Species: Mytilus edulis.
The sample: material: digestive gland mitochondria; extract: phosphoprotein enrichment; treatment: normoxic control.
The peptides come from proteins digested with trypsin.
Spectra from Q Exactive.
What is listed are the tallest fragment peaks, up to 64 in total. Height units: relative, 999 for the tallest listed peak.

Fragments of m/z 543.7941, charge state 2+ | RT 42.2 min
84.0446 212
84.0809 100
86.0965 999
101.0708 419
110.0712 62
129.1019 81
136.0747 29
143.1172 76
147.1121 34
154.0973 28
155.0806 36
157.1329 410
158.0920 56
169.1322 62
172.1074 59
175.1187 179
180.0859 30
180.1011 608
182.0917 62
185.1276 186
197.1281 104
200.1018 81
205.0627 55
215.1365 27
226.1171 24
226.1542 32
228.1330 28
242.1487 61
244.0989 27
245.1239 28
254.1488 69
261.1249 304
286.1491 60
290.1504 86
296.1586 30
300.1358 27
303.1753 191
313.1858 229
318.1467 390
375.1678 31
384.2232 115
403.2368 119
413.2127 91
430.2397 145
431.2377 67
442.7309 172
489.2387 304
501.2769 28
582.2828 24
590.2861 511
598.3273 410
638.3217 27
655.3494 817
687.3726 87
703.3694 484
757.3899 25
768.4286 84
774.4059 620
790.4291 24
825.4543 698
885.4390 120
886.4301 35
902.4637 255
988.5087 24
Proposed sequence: ALQALTGEQR
Estimated probability: 0.90
Formula: C45H79N15O16
Order not fixed by the main ion series: A1-L2, G7-E8
Peak assignments: imm(E-H2O) (84.04), imm(L/I) (86.10), imm(Q) (101.07), a2 (157.13), y1-NH3 (158.09), QA-CO internal (172.11), y1 (175.12), b2 (185.13), LT-H2O internal (197.13), QA internal (200.10), LT internal (215.14), LQ internal (242.15), y2-NH3 (286.15), b3-NH3 (296.16), y2 (303.18), b3 (313.19), b4 (384.22), y8-H2O++ (442.73), y4 (489.24), y5 (590.29), y6 (703.37), y7 (774.41), y8-NH3 (885.44), y8 (902.46)